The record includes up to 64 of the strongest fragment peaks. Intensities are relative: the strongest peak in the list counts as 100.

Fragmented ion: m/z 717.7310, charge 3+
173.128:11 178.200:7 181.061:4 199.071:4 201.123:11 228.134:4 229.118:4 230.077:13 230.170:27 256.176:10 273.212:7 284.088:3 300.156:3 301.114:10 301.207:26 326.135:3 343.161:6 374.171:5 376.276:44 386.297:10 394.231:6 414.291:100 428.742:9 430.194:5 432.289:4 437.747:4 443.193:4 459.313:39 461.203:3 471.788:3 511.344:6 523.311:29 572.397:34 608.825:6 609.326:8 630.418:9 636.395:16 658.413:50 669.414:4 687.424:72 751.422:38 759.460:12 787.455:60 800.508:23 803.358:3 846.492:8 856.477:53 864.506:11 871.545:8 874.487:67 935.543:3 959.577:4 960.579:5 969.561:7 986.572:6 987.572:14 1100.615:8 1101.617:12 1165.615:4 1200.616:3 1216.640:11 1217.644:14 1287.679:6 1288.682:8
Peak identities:
- y1, 376.276
- y2, 523.311
- y3, 636.395
- y4, 751.422
- y5, 864.506
- y6, 935.543
- b1, 301.207
- b2, 414.291
- b3, 511.344
- b4, 658.413
- b5, 787.455
- b6, 874.487
- b7, 987.572
- b8, 1101.617
- b9, 1216.640
- b10, 1287.679
- y2-CH4SO, 459.313
- y3-CH4SO, 572.397
- y4-CH4SO, 687.424
- y5-CH4SO, 800.508
- y5-H2O, 846.492
- y6-CH4SO, 871.545
- y7-CH4SO, 986.572
- y8-CH4SO, 1100.615
- b6-H2O, 856.477
- b7-H2O, 969.561
- a1, 273.212
- a2, 386.297
- a4, 630.418
- a5, 759.460
- a7, 959.577
- int SI-CO, 173.128
- int SI, 201.123
- int IN, 228.134
- int ID, 229.118
- int ND, 230.077
- int DAI, 300.156
- int NDA, 301.114
- int IND, 343.161
- int PFE, 374.171
- int SIND, 430.194
- int PFES, 461.203
- whole tag, 230.170
- b9 isotope, 1217.644
- b10 isotope, 1288.682
Matches:
#1 (+229.16)-ALPFESINDAIDLM(+15.99)K(+229.16), 99%
PTMs: a TMT 6/10/11-plex tag on the N-terminus, oxidation on M14 and a TMT 6/10/11-plex tag on K15
Chemical formula: C91[13C]8H161N19[15N]2O29S
Explained intensity: 91%
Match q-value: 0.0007
Protein: All-trans-retinol dehydrogenase [NAD(+)] ADH4 (Adh4, Q9QYY9)
Protein positions: 352-366
Peptide ends: one end was not made by the enzyme
Order not fixed by the main ion series: none

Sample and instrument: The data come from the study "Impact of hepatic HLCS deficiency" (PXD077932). The sample derives from Mus musculus. Sample conditions: run type: fraction series; material: liver; genotype: Hlcs floxed; time: 24 h fasted; tmt mix: eGFP-injected control and iCre-injected Hlcs liver knockout; fraction: 7. Peptides were produced with trypsin as the protease. The mass spectrometer used was Orbitrap Fusion Lumos, with HCD as the fragmentation method.